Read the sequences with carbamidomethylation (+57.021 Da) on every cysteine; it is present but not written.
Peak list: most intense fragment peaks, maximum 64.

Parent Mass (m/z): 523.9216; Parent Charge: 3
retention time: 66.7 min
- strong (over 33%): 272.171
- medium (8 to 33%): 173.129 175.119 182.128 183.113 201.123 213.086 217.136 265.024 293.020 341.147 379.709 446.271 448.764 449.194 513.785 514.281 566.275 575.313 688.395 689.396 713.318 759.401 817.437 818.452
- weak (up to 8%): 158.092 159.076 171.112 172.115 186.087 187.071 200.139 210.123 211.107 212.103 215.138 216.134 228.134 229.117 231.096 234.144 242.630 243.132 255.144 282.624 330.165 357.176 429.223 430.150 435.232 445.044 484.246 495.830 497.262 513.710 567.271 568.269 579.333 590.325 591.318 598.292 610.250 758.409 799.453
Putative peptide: ANQTETVLDNPDPR
Est. probability: 0.90
Chemical formula: C64H104N20O26
Monoisotopic mass: 1568.7431 Da
Intensity explained: 27%
Protein's organism: Pseudomonas aeruginosa
Order taken from the database: A1-N2, Q3-L8, P11-D12
Peak labels:
175.119,y1
272.171,y2
484.246,y4
242.630,y4++
598.292,y5
713.318,y6
186.087,b2
255.144,y2-NH3
158.092,a2
330.165,int. ETV
Looks chimeric with: QVELEATVR [z=2] - b2 228.134, b3 357.176, y4 446.271, y5 575.313, y6 688.395, y7 817.437

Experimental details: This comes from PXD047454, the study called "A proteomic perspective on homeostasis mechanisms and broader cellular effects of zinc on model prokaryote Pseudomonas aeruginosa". Sample origin: Pseudomonas aeruginosa PAO1. Recorded for this sample: material: cells; medium: M9 minimal medium; time: 16 h (mid-log phase). Digestion of the proteins employed trypsin. The mass spectrometer used for acquisition was Q Exactive.